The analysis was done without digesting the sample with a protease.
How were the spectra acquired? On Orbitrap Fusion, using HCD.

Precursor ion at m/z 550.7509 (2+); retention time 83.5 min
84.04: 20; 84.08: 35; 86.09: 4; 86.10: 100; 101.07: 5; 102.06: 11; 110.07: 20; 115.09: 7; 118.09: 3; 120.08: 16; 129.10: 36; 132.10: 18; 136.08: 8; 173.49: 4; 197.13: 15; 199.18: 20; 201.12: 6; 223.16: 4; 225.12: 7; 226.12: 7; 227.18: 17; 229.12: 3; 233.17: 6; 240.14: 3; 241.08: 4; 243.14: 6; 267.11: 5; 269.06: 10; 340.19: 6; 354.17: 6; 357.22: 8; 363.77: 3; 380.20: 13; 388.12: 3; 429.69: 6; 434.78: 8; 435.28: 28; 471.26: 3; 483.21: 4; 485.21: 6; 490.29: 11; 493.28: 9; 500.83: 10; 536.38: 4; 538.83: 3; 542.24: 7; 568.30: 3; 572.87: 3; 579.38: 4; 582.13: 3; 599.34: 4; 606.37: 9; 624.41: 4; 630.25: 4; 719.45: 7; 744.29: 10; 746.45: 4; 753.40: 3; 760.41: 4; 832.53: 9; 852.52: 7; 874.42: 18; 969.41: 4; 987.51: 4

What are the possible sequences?
(pyro)-QLEEM(ox)NPQL
ID confidence: very strong, 99%

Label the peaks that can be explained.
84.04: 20 a1; 84.08: 35 unknown; 86.09: 4 unknown; 86.10: 100 immonium L/I; 101.07: 5 immonium Q; 102.06: 11 immonium E; 110.07: 20 unknown; 115.09: 7 unknown; 118.09: 3 unknown; 120.08: 16 unknown; 129.10: 36 unknown; 132.10: 18 y1; 136.08: 8 unknown; 173.49: 4 unknown; 197.13: 15 a2; 199.18: 20 unknown; 201.12: 6 unknown; 223.16: 4 unknown; 225.12: 7 b2; 226.12: 7 unknown; 227.18: 17 unknown; 229.12: 3 unknown; 233.17: 6 unknown; 240.14: 3 unknown; 241.08: 4 unknown; 243.14: 6 y2-NH3; 267.11: 5 unknown; 269.06: 10 unknown; 340.19: 6 y3-NH3; 354.17: 6 b3; 357.22: 8 y3; 363.77: 3 unknown; 380.20: 13 unknown; 388.12: 3 unknown; 429.69: 6 unknown; 434.78: 8 unknown; 435.28: 28 unknown; 471.26: 3 y4; 483.21: 4 b4; 485.21: 6 unknown; 490.29: 11 unknown; 493.28: 9 unknown; 500.83: 10 unknown; 536.38: 4 unknown; 538.83: 3 unknown; 542.24: 7 p-NH3++; 568.30: 3 unknown; 572.87: 3 unknown; 579.38: 4 unknown; 582.13: 3 unknown; 599.34: 4 unknown; 606.37: 9 unknown; 624.41: 4 unknown; 630.25: 4 b5; 719.45: 7 unknown; 744.29: 10 b6; 746.45: 4 unknown; 753.40: 3 unknown; 760.41: 4 unknown; 832.53: 9 unknown; 852.52: 7 unknown; 874.42: 18 unknown; 969.41: 4 b8; 987.51: 4 unknown

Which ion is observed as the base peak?
m/z 86.10: immonium L/I, the immonium ion of leucine or isoleucine.